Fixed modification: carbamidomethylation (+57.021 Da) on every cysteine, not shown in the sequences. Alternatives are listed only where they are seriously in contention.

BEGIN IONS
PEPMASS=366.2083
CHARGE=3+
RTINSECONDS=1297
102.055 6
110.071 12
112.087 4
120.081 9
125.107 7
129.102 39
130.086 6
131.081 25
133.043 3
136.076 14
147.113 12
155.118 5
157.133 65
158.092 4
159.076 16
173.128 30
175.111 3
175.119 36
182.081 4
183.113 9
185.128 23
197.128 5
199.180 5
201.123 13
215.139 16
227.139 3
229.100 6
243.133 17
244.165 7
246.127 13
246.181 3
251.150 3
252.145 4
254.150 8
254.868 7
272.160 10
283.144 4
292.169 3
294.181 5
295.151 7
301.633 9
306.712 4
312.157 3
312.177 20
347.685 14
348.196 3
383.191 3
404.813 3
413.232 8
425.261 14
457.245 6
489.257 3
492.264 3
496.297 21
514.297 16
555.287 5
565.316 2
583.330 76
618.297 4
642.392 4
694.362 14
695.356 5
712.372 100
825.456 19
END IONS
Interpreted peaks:
| m/z | ion |
|---|---|
| 175.119 | y1 |
| 312.177 | y2 |
| 425.261 | y3 |
| 496.297 | y4 |
| 583.330 | y5 |
| 292.169 | y5(2+) |
| 712.372 | y6 |
| 825.456 | y7 |
| 413.232 | y7(2+) |
| 492.264 | y9(2+) |
| 201.123 | b2 |
| 272.160 | b3 |
| 158.092 | y1-NH3 |
| 295.151 | y2-NH3 |
| 565.316 | y5-H2O |
| 694.362 | y6-H2O |
| 347.685 | y6-H2O(2+) |
| 183.113 | b2-H2O |
| 254.150 | b3-H2O |
| 173.128 | a2 |
| 244.165 | a3 |
| 131.081 | internal SA-CO |
| 157.133 | internal AI-CO |
| 159.076 | internal SA |
| 185.128 | internal AI |
| 215.139 | internal IE-CO |
| 243.133 | internal IE |
| 251.150 | internal IH |
| 102.055 | imm. E |
| 110.071 | imm. H |
| 112.087 | imm. R-NH3 |
Suggested sequence: LSAIESAIHR, 0.99
Modifications: none
Monoisotopic mass: 1095.6037 Da
Error: -0.5 ppm
Explained intensity: 73%
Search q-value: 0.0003
Neutral mass: 1095.603 Da
Residues the ladder does not order: none

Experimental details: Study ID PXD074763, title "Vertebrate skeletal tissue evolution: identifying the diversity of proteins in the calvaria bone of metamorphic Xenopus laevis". The biological source of the sample is Xenopus laevis. Sample details: material: calvaria bone (frontoparietal); time: stage NF60 (metamorphic tadpole). Protease: trypsin. Acquisition: HCD on Q Exactive HF-X.